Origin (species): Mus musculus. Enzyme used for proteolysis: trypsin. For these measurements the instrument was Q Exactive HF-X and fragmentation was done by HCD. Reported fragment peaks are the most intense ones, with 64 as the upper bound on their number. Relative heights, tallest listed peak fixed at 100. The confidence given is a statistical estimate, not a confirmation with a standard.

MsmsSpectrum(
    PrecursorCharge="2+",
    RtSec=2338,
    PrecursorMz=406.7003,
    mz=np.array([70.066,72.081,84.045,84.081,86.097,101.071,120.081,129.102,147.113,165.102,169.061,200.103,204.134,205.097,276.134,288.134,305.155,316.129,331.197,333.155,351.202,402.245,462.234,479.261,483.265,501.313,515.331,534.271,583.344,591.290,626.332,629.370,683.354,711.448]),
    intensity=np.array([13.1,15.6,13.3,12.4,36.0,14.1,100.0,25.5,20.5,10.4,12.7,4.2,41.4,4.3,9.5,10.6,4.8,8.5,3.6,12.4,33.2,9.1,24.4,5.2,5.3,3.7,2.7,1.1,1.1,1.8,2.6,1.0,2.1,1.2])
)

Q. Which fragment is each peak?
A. {"Imm-F": 120.081, "y2+": 204.134, "y3+": 351.202, "y1-H2O+": 129.102, "y4-NH3+": 462.234, "y1+": 147.113, "Imm-Q": 101.071, "Imm-E-H2O": 84.045, "b2-H2O+": 169.061, "Imm-K-NH3": 84.081, "int GFQ": 333.155, "int FQ": 276.134, "b3-H2O+": 316.129, "y4+": 479.261, "y5-NH3++": 305.155, "int GF": 205.097, "y5+": 626.332, "y6+": 683.354}

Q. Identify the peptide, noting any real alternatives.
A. EGFQFGK, high, 99%

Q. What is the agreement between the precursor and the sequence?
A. Calculation gives m/z 406.7005, hence an error of -0.5 ppm.

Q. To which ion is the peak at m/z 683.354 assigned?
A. The peak at m/z 683.354 is the ion y6+, which here means the last 6 residues (GFQFGK), charge 1+.

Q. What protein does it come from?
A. E3 SUMO-protein ligase RanBP2 (Ranbp2, Q9ERU9), residues 1794 to 1800.

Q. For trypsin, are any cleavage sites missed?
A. No missed sites.